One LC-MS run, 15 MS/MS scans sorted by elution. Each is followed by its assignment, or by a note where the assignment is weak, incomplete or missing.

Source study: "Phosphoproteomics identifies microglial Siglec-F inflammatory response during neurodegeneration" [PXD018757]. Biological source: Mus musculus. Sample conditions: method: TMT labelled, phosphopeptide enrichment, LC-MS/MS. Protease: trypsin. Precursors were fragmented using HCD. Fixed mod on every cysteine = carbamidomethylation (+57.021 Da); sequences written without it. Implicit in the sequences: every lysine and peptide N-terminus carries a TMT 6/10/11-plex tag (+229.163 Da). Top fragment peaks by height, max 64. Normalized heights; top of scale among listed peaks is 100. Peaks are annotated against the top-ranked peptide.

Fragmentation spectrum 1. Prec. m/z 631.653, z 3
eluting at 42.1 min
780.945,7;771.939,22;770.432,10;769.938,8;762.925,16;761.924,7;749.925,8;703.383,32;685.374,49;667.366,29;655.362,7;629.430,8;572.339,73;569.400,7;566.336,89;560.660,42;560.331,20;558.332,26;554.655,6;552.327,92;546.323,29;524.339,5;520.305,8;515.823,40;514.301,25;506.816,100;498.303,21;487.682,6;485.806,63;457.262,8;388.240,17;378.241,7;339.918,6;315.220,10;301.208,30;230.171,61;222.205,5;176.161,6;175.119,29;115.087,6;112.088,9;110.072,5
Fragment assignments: y7-H3PO4(2+) at 506.82, whole tag at 230.17, b5-H3PO4 at 685.37, b1 at 301.21, y1 at 175.12, b2 at 388.24, y3(2+) at 315.22, immonium R-NH3 at 112.09, b3-H3PO4 at 457.26, y3 at 629.43, y5-H3PO4(2+) at 378.24
Ranked matches:
* ASS[+79.9663]LDTRGS[+79.9663]PKR 70%
* ASS[+79.9663]LDT[+79.9663]RGSPKR 25%
Localization is not certain.
From protein: Voltage-dependent calcium channel beta subunit-associated regulatory protein (Cbarp, Q66L44)
Protein's organism: Mus musculus
Measured neutral mass: 1891.937 Da

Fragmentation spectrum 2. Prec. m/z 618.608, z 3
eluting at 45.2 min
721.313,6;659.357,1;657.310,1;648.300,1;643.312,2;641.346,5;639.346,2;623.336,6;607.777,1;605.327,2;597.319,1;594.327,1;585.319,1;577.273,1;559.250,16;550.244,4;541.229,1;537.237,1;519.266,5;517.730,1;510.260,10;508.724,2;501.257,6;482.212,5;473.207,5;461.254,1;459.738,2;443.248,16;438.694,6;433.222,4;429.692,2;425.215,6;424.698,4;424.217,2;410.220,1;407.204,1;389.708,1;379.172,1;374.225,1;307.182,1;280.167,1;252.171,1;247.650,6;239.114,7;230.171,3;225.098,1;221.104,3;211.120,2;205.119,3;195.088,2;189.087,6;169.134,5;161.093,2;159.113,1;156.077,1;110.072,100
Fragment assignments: immonium H at 110.07, b9-H3PO4(2+) at 559.25, b3-H2O at 443.25, int(HT) at 239.11, b5-H2O at 721.31, int(TS) at 189.09, y4-H2O at 425.22, b6(2+) at 438.69, b7(2+) at 482.21, b5-H3PO4 at 641.35, b7-H2O(2+) at 473.21, b7-H3PO4(2+) at 433.22, y2 at 205.12, int(HT-H2O) at 221.10, whole tag at 230.17, int(TS-CO) at 161.09, y6 at 639.35, b8-H2O(2+) at 508.72, int(HT-CO) at 211.12, b6-H2O(2+) at 429.69, b11-H3PO4(2+) at 657.31, b2 at 374.23, b3 at 461.25, b10-H3PO4(2+) at 607.78, y12-H3PO4(2+) at 648.30, b6-H3PO4(2+) at 389.71, int(HS) at 225.10, b8(2+) at 517.73
Ranked matches:
* GSSPT[+79.9663]HSAT[+79.9663]PVHTSV 45%
* GSS[+79.9663]PTHSAT[+79.9663]PVHTSV 35%
* GSSPTHS[+79.9663]AT[+79.9663]PVHTSV 10%
* GSSPT[+79.9663]HS[+79.9663]ATPVHTSV 5%
Localization is not certain.
From protein: Phosphatidylinositol-3-phosphate phosphatase MTMR1 (Mtmr1, Q9Z2C4)
Protein's organism: Mus musculus
Measured neutral mass: 1852.802 Da

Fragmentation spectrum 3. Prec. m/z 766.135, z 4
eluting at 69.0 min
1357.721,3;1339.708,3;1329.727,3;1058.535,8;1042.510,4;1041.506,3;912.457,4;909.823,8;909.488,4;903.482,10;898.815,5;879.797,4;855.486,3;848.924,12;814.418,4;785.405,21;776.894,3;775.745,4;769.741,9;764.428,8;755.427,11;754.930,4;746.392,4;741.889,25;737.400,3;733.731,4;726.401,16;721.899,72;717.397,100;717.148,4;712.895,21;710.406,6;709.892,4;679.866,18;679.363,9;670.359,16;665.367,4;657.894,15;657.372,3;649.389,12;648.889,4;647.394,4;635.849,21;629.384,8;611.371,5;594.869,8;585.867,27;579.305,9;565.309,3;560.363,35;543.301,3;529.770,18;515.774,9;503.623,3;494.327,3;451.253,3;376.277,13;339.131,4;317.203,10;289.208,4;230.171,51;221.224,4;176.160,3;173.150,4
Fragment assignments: whole tag at 230.17, y3 at 560.36, y7-H3PO4(2+) at 585.87, b9(2+) at 635.85, b12(2+) at 785.41, b7(2+) at 529.77, b10-H2O(2+) at 670.36, y1 at 376.28, b1 at 317.20, b8(2+) at 579.31, b10(2+) at 679.36, b7 at 1058.54, y4-H2O at 629.38, y4 at 647.39, b6-NH3 at 912.46, a1 at 289.21, b7-NH3 iso1 at 1042.51, b7-NH3 at 1041.51, a10 at 1329.73, b10 at 1357.72, b3 at 543.30, b12-NH3(2+) at 776.89, b10-H2O at 1339.71
Ranked matches:
* SPERTEEVLSPDGS[+79.9663]PS[+79.9663]KSPSK 55%
* SPERTEEVLSPDGS[+79.9663]PSKS[+79.9663]PSK 30%
* SPERTEEVLS[+79.9663]PDGS[+79.9663]PSKSPSK 10%
Localization is not certain.
From protein: Gamma-adducin (Add3, Q9QYB5)
Protein's organism: Mus musculus
Measured neutral mass: 3060.511 Da

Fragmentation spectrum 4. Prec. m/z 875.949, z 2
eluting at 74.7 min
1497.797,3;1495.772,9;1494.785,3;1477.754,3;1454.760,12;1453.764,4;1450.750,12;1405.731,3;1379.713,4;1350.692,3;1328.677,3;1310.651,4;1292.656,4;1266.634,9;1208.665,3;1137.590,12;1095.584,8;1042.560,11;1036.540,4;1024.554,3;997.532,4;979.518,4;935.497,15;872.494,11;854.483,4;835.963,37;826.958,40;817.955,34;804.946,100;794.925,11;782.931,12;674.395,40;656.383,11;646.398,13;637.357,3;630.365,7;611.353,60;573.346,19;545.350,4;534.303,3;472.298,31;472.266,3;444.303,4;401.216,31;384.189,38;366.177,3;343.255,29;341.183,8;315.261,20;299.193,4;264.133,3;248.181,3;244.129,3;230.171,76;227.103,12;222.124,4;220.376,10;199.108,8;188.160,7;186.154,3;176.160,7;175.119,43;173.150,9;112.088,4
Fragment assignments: whole tag at 230.17, y5 at 611.35, y1 at 175.12, prec-H3PO4(2+) at 826.96, b4 at 674.40, y3-NH3 at 384.19, b2 at 472.30, y3 at 401.22, b1 at 343.26, a1 at 315.26, b3 at 573.35, a4 at 646.40, int(PE) at 227.10, b8-H3PO4 at 1042.56, b6 at 872.49, b4-H2O at 656.38, int(TP) at 199.11, a2 at 444.30, immonium R-NH3 at 112.09, y9-H3PO4 at 979.52, a3 at 545.35, b6-H2O at 854.48, b10 at 1350.69
Ranked matches:
* LETTPTTS[+79.9663]PLPER 90%
* LETTPTT[+79.9663]SPLPER 5%
Localization is not certain.
Cleavages seen: 8 of 12
From protein: Leucine-rich repeat-containing protein 7 (Lrrc7, Q80TE7)
Protein's organism: Mus musculus
Measured neutral mass: 1749.883 Da

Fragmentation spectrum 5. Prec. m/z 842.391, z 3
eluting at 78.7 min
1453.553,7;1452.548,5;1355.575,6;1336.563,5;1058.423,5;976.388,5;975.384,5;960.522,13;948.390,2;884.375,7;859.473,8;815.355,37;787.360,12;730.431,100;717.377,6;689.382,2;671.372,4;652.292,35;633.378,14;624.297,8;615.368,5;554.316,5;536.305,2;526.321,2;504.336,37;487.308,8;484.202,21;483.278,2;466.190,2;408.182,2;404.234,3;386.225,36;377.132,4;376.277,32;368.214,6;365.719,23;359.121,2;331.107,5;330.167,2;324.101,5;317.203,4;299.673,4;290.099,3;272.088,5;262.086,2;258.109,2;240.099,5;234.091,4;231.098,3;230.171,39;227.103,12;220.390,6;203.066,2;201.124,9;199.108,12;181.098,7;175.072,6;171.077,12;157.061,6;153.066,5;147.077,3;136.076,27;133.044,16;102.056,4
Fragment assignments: y4 at 730.43, whole tag at 230.17, y2 at 504.34, b5 at 815.36, b2-H3PO4 at 386.23, b4 at 652.29, y1 at 376.28, immonium Y at 136.08, y4(2+) at 365.72, b2 at 484.20, immonium C(cam) at 133.04, y3 at 633.38, y6 at 960.52, a5 at 787.36, int(EP) at 227.10, int(EP-CO) at 199.11, y2-NH3 at 487.31, y5 at 859.47, a4 at 624.30, b11 iso1 at 1453.55, b5-H3PO4 at 717.38, int(SS) at 175.07, int(SS-H2O) at 157.06, b4-H3PO4 at 554.32, b11 at 1452.55, y3-H2O at 615.37, b6 iso1 at 976.39, b6 at 975.38, int(EQ-H2O) at 240.10, b7-H2O at 1058.42, int(SSD-H2O) at 272.09, int(YC) at 324.10, int(CT-CO) at 234.09, immonium E at 102.06, b1 at 317.20, int(SSSD) at 377.13, int(TE) at 231.10, int(SS-CO) at 147.08, int(SSD) at 290.10, int(CT) at 262.09, int(SD) at 203.07, b2-H2O at 466.19, int(DIT) at 330.17, b3-H3PO4 at 483.28, int(EQ) at 258.11
Ranked matches:
* SS[+79.9663]PAYCTSSSDITEPEQK 99%
Cleavages seen: 12 of 17
From protein: Ras/Rap GTPase-activating protein SynGAP (Syngap1, F6SEU4)
Protein's organism: Mus musculus
Measured neutral mass: 2524.151 Da

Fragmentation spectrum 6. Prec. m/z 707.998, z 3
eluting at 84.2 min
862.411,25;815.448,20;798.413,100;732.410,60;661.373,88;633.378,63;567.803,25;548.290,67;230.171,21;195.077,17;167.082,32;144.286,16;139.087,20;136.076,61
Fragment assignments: y8-CH4SO at 798.41, b5 at 661.37, b4 at 548.29, a5 at 633.38, immonium Y at 136.08, b6 at 732.41, y8 at 862.41, whole tag at 230.17, b7-H2O at 815.45
Ranked matches:
* SSSGLATYS[+79.9663]PPM[+15.9949]GAVSER 45%
* SSSGLATY[+79.9663]SPPM[+15.9949]GAVSER 10%
* SSSGLAT[+79.9663]YSPPM[+15.9949]GAVSER 5%
* another sequence or form 40%
Localization is not certain.
Measured neutral mass: 2120.972 Da

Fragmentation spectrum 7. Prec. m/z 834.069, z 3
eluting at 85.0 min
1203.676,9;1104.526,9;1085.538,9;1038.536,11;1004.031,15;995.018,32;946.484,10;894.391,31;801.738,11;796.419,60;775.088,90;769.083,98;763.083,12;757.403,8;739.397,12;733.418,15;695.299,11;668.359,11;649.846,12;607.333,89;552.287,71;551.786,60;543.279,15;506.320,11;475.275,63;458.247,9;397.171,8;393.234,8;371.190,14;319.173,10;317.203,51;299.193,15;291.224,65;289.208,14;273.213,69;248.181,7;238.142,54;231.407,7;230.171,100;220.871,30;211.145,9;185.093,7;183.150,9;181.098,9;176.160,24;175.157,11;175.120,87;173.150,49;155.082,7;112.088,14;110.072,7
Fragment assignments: whole tag at 230.17, y1 at 175.12, y10(2+) iso1 at 552.29, y4 at 475.28, y10(2+) at 551.79, b8-H3PO4 at 796.42, y4(2+) at 238.14, b8 at 894.39, immonium R-NH3 at 112.09, b7-H3PO4 at 739.40, y12-H3PO4(2+) at 649.85, b6-H3PO4 at 668.36, b5 at 695.30, y4-NH3 at 458.25, y10-NH3 at 1085.54, b10 at 1104.53, b1 at 397.17
Ranked matches:
* S[+79.9663]PSGGAAGPLLT[+79.9663]PSQSLDGSRR 65%
* SPS[+79.9663]GGAAGPLLT[+79.9663]PSQSLDGSRR 25%
Localization is not certain.
From protein: BTB/POZ domain-containing protein KCTD12 (Kctd12, Q6WVG3)
Protein's organism: Mus musculus
Measured neutral mass: 2499.185 Da

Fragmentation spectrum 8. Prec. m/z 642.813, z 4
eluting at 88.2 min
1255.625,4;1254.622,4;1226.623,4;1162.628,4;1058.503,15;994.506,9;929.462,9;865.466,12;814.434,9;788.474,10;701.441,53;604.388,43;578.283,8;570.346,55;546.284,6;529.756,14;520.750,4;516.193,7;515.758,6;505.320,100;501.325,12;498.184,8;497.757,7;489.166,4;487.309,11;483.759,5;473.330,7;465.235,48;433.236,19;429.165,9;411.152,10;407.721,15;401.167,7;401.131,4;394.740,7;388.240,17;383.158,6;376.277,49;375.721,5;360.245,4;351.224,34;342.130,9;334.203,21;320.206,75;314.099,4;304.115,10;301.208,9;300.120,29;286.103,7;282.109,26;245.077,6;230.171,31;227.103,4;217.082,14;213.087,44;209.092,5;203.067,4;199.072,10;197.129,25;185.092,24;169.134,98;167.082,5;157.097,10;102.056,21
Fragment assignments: y2 at 505.32, b4-H3PO4 at 570.35, y4 at 701.44, y1 at 376.28, y3 at 604.39, y4(2+) at 351.22, whole tag at 230.17, int(PDS) at 300.12, int(PDS-H2O) at 282.11, immonium E at 102.06, b2 at 388.24, b8-H3PO4 at 1058.50, b3 at 501.33, y2-H2O at 487.31, y5 at 788.47, int(SES) at 304.12, b1 at 301.21, b7-H3PO4 at 929.46, b6-H3PO4 at 814.43, int(DEP) at 342.13, int(PDSE) at 429.17, int(PDSES) at 516.19, int(SES-H2O) at 286.10, y5(2+) at 394.74, a3 at 473.33, int(SESP) at 401.17, a2 at 360.25, b10-H3PO4 iso1 at 1255.63, b10-H3PO4 at 1254.62, int(PM[+15.9949]DE) at 489.17
Ranked matches:
* ASLS[+79.9663]PM[+15.9949]DEPVPDSESPVEK 99%
Cleavages seen: 8 of 18
From protein: Microtubule-associated protein 1B (Map1b, P14873)
Protein's organism: Mus musculus
Measured neutral mass: 2567.223 Da

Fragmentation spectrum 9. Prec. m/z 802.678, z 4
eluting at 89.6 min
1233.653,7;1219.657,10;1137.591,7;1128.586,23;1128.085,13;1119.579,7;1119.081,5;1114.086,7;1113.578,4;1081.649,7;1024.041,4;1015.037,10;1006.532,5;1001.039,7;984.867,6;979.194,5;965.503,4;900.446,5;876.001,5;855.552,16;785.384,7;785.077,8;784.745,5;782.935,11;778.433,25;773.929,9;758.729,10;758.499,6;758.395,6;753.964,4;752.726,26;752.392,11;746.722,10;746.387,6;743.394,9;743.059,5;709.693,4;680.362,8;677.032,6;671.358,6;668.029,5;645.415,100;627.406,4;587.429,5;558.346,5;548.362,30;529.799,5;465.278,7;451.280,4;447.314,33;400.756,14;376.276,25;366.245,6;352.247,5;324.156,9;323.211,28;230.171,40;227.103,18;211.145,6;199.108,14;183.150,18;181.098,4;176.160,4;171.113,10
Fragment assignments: y4 at 645.42, whole tag at 230.17, y2 at 447.31, y3 at 548.36, y4(2+) at 323.21, y1 at 376.28, b17-H3PO4(2+) iso1 at 1128.59, int(PE) at 227.10, int(PL-CO) at 183.15, y6 at 855.55, b4-H3PO4(2+) at 400.76, int(PT) at 199.11, b17-H3PO4(2+) at 1128.09, int(GL) at 171.11, b15-H3PO4(2+) at 1015.04, int(PEP) at 324.16, b9-H3PO4(2+) at 680.36, y8 at 1081.65, b5-H3PO4(2+) at 465.28, y5 at 758.50, int(PL) at 211.15, b3(2+) at 366.25, b6-H3PO4(2+) at 529.80, b1 at 587.43, y14(2+) at 876.00, b14-H3PO4(2+) at 965.50, int(PT-H2O) at 181.10, y4-H2O at 627.41, y12(2+) at 753.96
Ranked matches:
* KGSS[+79.9663]EESVDEDRGLVPEPLPTAK 85%
* KGS[+79.9663]SEESVDEDRGLVPEPLPTAK 10%
Localization is not certain.
Cleavages seen: 11 of 22
From protein: Ankyrin-2 (Ank2, Q8C8R3)
Protein's organism: Mus musculus
Measured neutral mass: 3206.683 Da

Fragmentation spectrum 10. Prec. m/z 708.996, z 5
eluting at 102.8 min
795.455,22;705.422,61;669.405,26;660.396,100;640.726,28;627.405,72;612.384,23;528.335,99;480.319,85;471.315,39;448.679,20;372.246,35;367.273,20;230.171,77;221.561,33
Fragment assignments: b4 at 528.34, y4(2+) at 480.32, whole tag at 230.17, b5 at 627.41, b3 at 471.32, b2 at 372.25, y7-NH3(2+) at 612.38, int(PPNKE) at 795.46, y2(2+) at 367.27
Ranked matches:
* AAVGVTGNDITT[+79.9663]PPNKEPPPSPEKK 35%
* AAVGVT[+79.9663]GNDITTPPNKEPPPSPEKK 25%
* AAVGVTGNDITTPPNKEPPPS[+79.9663]PEKK 20%
* AAVGVTGNDIT[+79.9663]TPPNKEPPPSPEKK 10%
Localization is not certain.
From protein: Microtubule-associated protein 4 (Map4, P27546)
Protein's organism: Mus musculus
Measured neutral mass: 3539.944 Da

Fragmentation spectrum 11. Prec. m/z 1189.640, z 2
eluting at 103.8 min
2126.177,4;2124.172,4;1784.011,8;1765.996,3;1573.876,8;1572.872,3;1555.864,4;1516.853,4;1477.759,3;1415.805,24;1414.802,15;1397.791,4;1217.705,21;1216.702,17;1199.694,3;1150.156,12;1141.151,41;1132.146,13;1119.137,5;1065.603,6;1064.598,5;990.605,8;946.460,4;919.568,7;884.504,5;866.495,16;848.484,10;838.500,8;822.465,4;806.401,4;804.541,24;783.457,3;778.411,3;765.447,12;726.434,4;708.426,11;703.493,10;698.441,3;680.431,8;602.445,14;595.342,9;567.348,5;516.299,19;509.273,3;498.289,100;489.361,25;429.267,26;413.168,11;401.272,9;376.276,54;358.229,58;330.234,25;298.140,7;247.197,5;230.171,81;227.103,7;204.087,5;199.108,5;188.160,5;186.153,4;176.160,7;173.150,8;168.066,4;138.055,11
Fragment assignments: b3-H3PO4 at 498.29, whole tag at 230.17, b1 at 358.23, y1 at 376.28, b2 at 429.27, y2 at 489.36, a1 at 330.23, y5 at 804.54, y11 iso1 at 1415.81, y9 iso1 at 1217.71, y9 at 1216.70, b7-H3PO4 at 866.50, y11 at 1414.80, y3 at 602.45, b6-H3PO4 at 765.45, b5-H3PO4 at 708.43, int(PEAD) at 413.17, y4 at 703.49, a2 at 401.27, b4-H3PO4 at 595.34, y7 at 990.61, int(PEA) at 298.14, int(PE) at 227.10, y6 at 919.57, b9-H3PO4 iso1 at 1065.60, int(TP) at 199.11, b9-H3PO4 at 1064.60, b7-H2O at 946.46, b5 at 806.40, y13 at 1572.87, a5 at 778.41, y15-NH3 at 1766.00
Ranked matches:
* QAS[+79.9663]PLGTPTPEADTTLLK 65%
* QASPLGT[+79.9663]PTPEADTTLLK 35%
Localization is not certain.
From protein: GTP-binding protein REM 2 (Rem2, Q8VEL9)
Protein's organism: Mus musculus
Measured neutral mass: 2377.265 Da

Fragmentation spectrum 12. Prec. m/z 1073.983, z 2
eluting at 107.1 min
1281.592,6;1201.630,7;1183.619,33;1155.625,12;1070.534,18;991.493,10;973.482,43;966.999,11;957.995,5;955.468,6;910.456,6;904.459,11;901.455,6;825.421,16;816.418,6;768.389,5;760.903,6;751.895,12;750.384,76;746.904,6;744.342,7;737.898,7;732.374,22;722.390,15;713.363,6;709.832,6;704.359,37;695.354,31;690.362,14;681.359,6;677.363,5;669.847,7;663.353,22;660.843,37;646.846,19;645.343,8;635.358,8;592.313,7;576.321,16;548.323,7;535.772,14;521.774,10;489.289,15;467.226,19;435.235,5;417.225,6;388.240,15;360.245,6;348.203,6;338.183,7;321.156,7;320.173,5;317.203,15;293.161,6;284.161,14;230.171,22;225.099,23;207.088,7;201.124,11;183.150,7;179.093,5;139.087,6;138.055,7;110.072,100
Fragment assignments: immonium H at 110.07, b6 at 750.38, b9-H3PO4 at 973.48, b12-H3PO4(2+) at 660.84, b13-H3PO4(2+) at 704.36, b11-H3PO4 at 1183.62, int(HS) at 225.10, b5 at 663.35, b6-H2O at 732.37, whole tag at 230.17, int(HSLE) at 467.23, b10-H3PO4 at 1070.53, b15-H3PO4(2+) at 825.42, b4 at 576.32, b3 at 489.29, b1 at 317.20, b2 at 388.24, a6 at 722.39, y2-H3PO4 at 201.12, b8 at 904.46, b5-H2O at 645.34, a5 at 635.36, a4 at 548.32, b13-H2O(2+) at 744.34, int(IHS) at 338.18, int(HS-H2O) at 207.09, b11 at 1281.59, int(PIH) at 348.20, b14-H3PO4(2+) at 760.90, b12(2+) at 709.83, a2 at 360.25, int(PIHSLE) at 677.36, int(PIHS) at 435.24, y7-H3PO4 at 768.39, int(IHS-H2O) at 320.17
Ranked matches:
* SATSSSPGS[+79.9663]PIHSLETS[+79.9663]L 65%
* SATSSSPGS[+79.9663]PIHSLET[+79.9663]SL 35%
Localization is not certain.
Measured neutral mass: 2145.951 Da

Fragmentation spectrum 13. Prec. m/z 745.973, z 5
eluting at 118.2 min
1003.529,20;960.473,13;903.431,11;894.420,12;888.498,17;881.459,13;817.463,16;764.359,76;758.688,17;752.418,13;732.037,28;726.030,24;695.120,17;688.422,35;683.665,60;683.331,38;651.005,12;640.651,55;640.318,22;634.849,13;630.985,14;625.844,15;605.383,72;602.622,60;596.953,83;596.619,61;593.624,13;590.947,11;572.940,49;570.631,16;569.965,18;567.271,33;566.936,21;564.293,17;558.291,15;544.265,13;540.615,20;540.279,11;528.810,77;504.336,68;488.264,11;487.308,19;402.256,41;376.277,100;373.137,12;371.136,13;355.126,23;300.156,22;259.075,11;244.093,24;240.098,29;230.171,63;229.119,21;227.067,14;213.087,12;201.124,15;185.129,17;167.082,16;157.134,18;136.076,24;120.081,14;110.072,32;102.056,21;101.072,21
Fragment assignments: y1 at 376.28, b6-H3PO4(2+) at 528.81, b17(3+) at 764.36, y3 at 605.38, y2 at 504.34, whole tag at 230.17, b15(3+) iso1 at 683.67, b13(3+) at 602.62, b3(2+) at 402.26, b15(3+) at 683.33, y4-CH4SO at 688.42, immonium H at 110.07, int(EQD-H2O) at 355.13, int(DLA) at 300.16, b14(3+) at 640.32, immonium E at 102.06, immonium Q at 101.07, y7-CH4SO at 1003.53, y2-NH3 at 487.31, y6-CH4SO at 888.50, y5-CH4SO at 817.46, y4 at 752.42, b8-H3PO4(2+) at 634.85, y5 at 881.46, int(EQD) at 373.14, b13-H2O(2+) at 894.42, b13(2+) at 903.43
Ranked matches:
* KSEPSS[+79.9663]PDHGSSAIEQDLAALDAEM[+15.9949]TQK 75%
* KSEPS[+79.9663]SPDHGSSAIEQDLAALDAEM[+15.9949]TQK 15%
Localization is not certain.
Measured neutral mass: 3724.829 Da

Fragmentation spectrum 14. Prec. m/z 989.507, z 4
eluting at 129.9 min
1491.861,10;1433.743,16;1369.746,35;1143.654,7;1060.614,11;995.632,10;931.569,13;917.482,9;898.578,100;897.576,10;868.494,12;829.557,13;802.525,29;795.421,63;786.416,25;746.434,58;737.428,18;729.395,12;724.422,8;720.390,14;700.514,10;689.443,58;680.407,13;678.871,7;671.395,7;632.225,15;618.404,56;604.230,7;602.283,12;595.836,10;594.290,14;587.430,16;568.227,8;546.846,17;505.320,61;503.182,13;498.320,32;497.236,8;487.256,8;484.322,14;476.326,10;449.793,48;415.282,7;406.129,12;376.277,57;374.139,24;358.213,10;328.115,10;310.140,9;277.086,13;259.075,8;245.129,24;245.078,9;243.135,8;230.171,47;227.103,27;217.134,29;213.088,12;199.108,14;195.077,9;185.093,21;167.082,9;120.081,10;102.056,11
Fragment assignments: b4-H3PO4 at 898.58, b10(2+) at 795.42, y2 at 505.32, b10-H3PO4(2+) at 746.43, y4 at 689.44, y1 at 376.28, y3 at 618.40, b4-H3PO4(2+) at 449.79, whole tag at 230.17, y10-CH4SO at 1369.75, b5-H3PO4(2+) at 498.32, y5 at 802.53, int(PF-CO) at 217.13, int(PE) at 227.10, b10-H2O(2+) at 786.42, int(PF) at 245.13, int(PEM[+15.9949]) at 374.14, int(PS) at 185.09, b6-H3PO4(2+) at 546.85, y10 at 1433.74, b1 at 587.43, int(PEM[+15.9949]EE) at 632.23, int(TP) at 199.11, int(PPPSTN) at 594.29, int(EM[+15.9949]) at 277.09, y6 at 931.57, b3 at 829.56, int(PEM[+15.9949]E) at 503.18, b12-H3PO4(2+) at 868.49, b9-H2O(2+) at 729.40, int(PFLED) at 602.28, int(EM[+15.9949]E) at 406.13, y7 at 1060.61, immonium E at 102.06, b5-H3PO4 at 995.63, int(PFL) at 358.21, b6(2+) at 595.84, immonium F at 120.08, b10-H3PO4 at 1491.86, b2 at 700.51, b12(2+) at 917.48, int(PS-H2O) at 167.08, int(ED) at 245.08, int(LE) at 243.14, int(PPSTN) at 497.24, int(PFLE) at 487.26, int(EM[+15.9949]-H2O) at 259.08, b8-H2O(2+) at 678.87, b3(2+) at 415.28, y8-CH4SO at 1143.65
Ranked matches:
* KLES[+79.9663]PPPSTNPFLEDETTPEM[+15.9949]EELALEK 99%
Cleavages seen: 14 of 27
From protein: Vacuolar protein sorting-associated protein 53 homolog (Vps53, Q8CCB4)
Protein's organism: Mus musculus
Measured neutral mass: 3953.999 Da

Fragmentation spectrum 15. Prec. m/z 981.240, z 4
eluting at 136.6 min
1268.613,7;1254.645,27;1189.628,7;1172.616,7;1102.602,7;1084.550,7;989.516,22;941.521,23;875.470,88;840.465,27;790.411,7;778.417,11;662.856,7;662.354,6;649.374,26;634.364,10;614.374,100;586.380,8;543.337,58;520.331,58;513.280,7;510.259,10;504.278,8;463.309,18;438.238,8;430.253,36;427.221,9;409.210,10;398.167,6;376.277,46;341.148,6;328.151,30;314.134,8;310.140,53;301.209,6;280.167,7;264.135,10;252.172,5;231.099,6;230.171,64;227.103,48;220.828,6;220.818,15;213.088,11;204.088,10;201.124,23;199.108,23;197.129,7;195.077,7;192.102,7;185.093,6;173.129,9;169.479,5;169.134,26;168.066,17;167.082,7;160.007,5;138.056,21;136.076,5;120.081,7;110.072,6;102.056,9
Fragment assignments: b4 at 614.37, y6 at 875.47, whole tag at 230.17, y3 at 520.33, b3 at 543.34, int(PET-H2O) at 310.14, int(PE) at 227.10, y1 at 376.28, b2 at 430.25, int(PET) at 328.15, b10-H3PO4 at 1254.65, b6 at 840.47, y4 at 649.37, int(PV-CO) at 169.13, int(TV) at 201.12, int(TP) at 199.11, b7 at 941.52, y7 at 989.52, y2 at 463.31, y5 at 778.42, int(ET-H2O) at 213.09, int(TV-CO) at 173.13, immonium E at 102.06, int(PVET) at 427.22, a4 at 586.38, y6(2+) at 438.24, y8 at 1102.60, int(PV) at 197.13, y9 at 1189.63, int(NPE) at 341.15, b1 at 301.21, int(ET) at 231.10
Ranked matches:
* AELAPETTET[+79.9663]PVETPETVQATDLSLNPEEGSK 55%
* AELAPETT[+79.9663]ETPVETPETVQATDLSLNPEEGSK 30%
* AELAPETTETPVET[+79.9663]PETVQATDLSLNPEEGSK 5%
Localization is not certain.
From protein: Proline-rich transmembrane protein 2 (Prrt2, E9PUL5)
Protein's organism: Mus musculus
Measured neutral mass: 3920.931 Da